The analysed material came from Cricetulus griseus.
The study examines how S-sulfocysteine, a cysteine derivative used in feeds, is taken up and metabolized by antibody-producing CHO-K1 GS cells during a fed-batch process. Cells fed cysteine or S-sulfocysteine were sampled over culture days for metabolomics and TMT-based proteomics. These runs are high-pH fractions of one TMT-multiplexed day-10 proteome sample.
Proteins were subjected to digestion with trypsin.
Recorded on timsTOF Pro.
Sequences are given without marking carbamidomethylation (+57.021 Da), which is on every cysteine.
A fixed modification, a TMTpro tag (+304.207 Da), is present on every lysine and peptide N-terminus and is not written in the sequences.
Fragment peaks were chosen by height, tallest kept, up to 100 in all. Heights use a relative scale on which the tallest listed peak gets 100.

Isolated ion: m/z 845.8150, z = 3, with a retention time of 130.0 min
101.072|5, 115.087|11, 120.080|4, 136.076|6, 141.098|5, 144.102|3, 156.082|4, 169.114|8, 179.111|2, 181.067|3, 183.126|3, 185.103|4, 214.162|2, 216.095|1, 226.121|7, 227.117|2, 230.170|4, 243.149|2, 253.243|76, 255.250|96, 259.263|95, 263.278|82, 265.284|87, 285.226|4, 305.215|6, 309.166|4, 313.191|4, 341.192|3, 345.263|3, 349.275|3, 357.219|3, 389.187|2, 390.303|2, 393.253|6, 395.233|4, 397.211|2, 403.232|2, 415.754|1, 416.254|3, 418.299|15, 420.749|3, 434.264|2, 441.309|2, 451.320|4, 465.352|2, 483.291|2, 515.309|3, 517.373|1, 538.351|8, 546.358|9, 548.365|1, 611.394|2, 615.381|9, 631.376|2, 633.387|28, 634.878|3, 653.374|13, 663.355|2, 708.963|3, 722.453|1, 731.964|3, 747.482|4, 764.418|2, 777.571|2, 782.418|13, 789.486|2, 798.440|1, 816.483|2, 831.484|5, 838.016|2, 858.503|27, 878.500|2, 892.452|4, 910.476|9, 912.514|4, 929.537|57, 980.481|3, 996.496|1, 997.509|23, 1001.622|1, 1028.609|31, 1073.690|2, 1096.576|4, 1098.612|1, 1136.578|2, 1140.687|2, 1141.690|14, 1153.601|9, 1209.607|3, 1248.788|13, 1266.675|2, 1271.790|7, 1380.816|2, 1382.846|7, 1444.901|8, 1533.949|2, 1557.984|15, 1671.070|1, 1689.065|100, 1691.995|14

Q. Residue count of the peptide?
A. Length: 18 residues.

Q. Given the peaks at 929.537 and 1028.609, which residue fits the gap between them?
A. The gap comes to 99.072. The residue that fits is valine (V), residue mass 99.068.

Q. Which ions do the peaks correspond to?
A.
451.320: y1+
538.351: y2+
653.374: y3+
782.418: y4+
910.476: y5+
997.509: y6+
1096.576: y7+
1153.601: y8+
1266.675: y9+
418.299: b1+
546.358: b2+
633.387: b3+
858.503: b5+
929.537: b6+
1028.609: b7+
1141.690: b8+
1382.846: b10+
764.418: y4-H2O+
980.481: y6-NH3+
1136.578: y8-NH3+
615.381: b3-H2O+
912.514: b6-NH3+
390.303: a1+
101.072: Imm-Q
305.215: intact tag

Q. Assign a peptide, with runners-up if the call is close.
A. {"LQSPQAVLQLGVSQEDSK": "99%"}

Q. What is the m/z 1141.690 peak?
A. The annotation at m/z 1141.690 is b8+, which stands for the first 8 residues (LQSPQAVL), charge 1+.

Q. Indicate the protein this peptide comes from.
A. COMM domain-containing protein 10 isoform X2 (Commd10, A0A9J7JCX0), residues 154 to 171 (not unique: other genes encoding it, 1).

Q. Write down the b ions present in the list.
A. b1, b2, b3, b5, b6, b7, b8 and b10.

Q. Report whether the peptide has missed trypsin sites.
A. No missed cleavages.